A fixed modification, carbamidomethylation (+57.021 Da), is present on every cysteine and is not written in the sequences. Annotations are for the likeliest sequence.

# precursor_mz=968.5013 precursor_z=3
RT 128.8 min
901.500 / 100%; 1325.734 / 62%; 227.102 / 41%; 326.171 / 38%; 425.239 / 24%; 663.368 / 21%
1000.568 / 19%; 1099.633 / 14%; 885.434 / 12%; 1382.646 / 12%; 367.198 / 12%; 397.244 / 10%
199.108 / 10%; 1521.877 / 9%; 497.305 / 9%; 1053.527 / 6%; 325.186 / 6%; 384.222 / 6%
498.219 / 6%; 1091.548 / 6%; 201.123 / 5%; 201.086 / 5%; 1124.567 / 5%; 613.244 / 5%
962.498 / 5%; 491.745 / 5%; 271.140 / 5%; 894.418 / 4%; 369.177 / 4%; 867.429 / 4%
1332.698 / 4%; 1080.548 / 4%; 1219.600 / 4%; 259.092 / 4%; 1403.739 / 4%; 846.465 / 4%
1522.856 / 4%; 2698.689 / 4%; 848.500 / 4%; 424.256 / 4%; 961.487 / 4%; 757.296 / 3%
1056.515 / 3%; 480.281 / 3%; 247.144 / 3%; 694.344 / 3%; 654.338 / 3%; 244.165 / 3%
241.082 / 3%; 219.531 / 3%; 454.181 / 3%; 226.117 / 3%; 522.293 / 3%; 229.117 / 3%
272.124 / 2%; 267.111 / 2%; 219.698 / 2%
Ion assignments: 901.50 [y8], 1000.57 [y9], 1099.63 [y10], 1325.73 [y12], 663.37 [y12++], 1521.88 [y14], 271.14 [b3], 384.22 [b4], 497.31 [b5], 885.43 [b9], 1053.53 [b11], 1124.57 [b12], 1382.65 [b14], 367.20 [b4-NH3], 480.28 [b5-NH3], 867.43 [b9-H2O], 962.50 [parent-H2O+++], 199.11 [internal-EP-CO], 201.09 [internal-AE], 201.12 [internal-EV-CO], 227.10 [internal-EP], 229.12 [internal-EV], 241.08 [internal-EE-H2O], 259.09 [internal-EE], 272.12 [internal-AAE], 325.19 [internal-PVQ], 326.17 [internal-EPV], 369.18 [internal-PAAE], 424.26 [internal-VPVQ], 425.24 [internal-VPEV], 498.22 [internal-PAAEE], 522.29 [internal-PVPEV]
ID: QAALLGSEDPAAEEPVPEVVPVQVETTK
How sure: 0.90
Other contenders: none found
Modified residues: none
Elemental formula: C127H207N31O46
Bonds covered: 11 of 27
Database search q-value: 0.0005
Neutral mass: 2902.482 Da
Order taken from the database: Q1-A3, G6-D9, P10-A11, P15-V16, P17-E18, P21-K28

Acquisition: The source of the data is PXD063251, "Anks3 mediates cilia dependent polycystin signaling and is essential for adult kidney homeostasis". Derived from Mus musculus. Sample conditions: strain: Pkd1 flox/flox; Pax8rtTA; TetOCre; material: primary kidney cell culture; extract: anti-Anks3 immunoprecipitate, 75 kDa gel band. Protease for the digest: trypsin. Spectra were acquired on Q Exactive Plus.